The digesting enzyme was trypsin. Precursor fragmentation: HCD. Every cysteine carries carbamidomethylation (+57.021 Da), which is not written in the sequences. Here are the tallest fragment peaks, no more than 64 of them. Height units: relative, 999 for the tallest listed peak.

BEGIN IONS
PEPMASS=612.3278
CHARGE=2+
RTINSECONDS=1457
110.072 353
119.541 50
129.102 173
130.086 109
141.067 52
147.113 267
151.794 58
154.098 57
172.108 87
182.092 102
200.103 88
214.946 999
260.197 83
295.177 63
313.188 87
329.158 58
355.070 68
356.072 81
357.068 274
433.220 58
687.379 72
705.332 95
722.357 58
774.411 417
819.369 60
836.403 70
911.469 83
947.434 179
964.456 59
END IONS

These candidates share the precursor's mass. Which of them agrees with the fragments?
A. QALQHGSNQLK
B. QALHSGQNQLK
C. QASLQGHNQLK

Select B (QALHSGQNQLK). The b and y ion matches total 8 for A, 10 for B and 6 for C.

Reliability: very strong
Fragment matches:
* 110.072 = H immonium
* 129.102 = y1-H2O
* 130.086 = y1-NH3
* 147.113 = y1
* 172.108 = a2
* 182.092 = b2-H2O
* 200.103 = b2
* 260.197 = y2
* 295.177 = b3-H2O
* 313.188 = b3
* 433.220 = b4-NH3
* 687.379 = y6
* 705.332 = b7-NH3
* 722.357 = b7
* 774.411 = y7
* 819.369 = b8-NH3
* 836.403 = b8
* 911.469 = y8
* 947.434 = b9-NH3
* 964.456 = b9